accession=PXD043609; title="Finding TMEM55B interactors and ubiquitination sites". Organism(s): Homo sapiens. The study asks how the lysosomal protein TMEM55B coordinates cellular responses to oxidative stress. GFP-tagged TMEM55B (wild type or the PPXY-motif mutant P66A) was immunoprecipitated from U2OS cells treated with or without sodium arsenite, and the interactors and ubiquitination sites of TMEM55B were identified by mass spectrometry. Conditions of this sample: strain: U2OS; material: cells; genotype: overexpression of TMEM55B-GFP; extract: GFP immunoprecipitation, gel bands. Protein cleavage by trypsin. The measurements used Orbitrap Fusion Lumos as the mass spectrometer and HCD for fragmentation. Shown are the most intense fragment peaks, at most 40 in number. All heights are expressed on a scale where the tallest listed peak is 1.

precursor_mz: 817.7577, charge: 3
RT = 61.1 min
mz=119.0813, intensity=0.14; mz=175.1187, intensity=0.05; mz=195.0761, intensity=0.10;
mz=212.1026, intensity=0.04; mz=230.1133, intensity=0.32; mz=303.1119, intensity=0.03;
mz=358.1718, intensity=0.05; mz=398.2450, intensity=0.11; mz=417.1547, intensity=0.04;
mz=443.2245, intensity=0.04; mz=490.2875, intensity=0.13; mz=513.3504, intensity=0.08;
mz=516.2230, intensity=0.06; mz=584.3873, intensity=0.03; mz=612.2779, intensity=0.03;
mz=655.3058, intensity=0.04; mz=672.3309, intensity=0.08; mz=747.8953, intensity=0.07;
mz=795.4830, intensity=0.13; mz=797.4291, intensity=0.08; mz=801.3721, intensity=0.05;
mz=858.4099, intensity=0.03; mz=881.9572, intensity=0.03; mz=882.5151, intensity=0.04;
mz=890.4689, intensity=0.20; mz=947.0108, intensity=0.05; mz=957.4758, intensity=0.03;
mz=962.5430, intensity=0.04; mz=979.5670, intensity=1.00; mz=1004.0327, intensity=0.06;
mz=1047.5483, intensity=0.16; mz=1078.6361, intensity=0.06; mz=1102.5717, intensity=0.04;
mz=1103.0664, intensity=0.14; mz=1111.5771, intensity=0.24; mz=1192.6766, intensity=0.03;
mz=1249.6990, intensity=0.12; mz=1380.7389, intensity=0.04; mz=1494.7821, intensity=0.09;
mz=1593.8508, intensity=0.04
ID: TQQSNIWVNMGNVPSPNAPLKR, probability 99%
Precursor error: +1.0 ppm; Explained intensity: 91%; Backbone bonds with an ion: 17 of 21; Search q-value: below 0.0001; Protein: Ubiquitin carboxyl-terminal hydrolase 32 (USP32, Q8NFA0); Residues: 613-634; Stretches of unproven order: T1-Q2, P16-N17, P19-K21
Annotation:
- y1, 175.12
- b2-H2O, 212.10
- b2, 230.11
- internal NMG, 303.11
- b3, 358.17
- y7^2+, 398.25
- internal NMGN, 417.15
- internal QSNI, 443.22
- y9^2+, 490.29
- y4, 513.35
- y5, 584.39
- b6-NH3, 655.31
- b6, 672.33
- y14^2+, 747.90
- y7, 795.48
- y15^2+, 797.43
- b7, 858.41
- y16-NH3^2+, 881.96
- y8, 882.52
- y16^2+, 890.47
- y17^2+, 947.01
- b8, 957.48
- y9-NH3, 962.54
- y9, 979.57
- y18^2+, 1004.03
- y19^2+, 1047.55
- y10, 1078.64
- y20-H2O^2+, 1102.57
- y20-NH3^2+, 1103.07
- y20^2+, 1111.58
- y11, 1192.68
- y12, 1249.70
- y13, 1380.74
- y14, 1494.78
- y15, 1593.85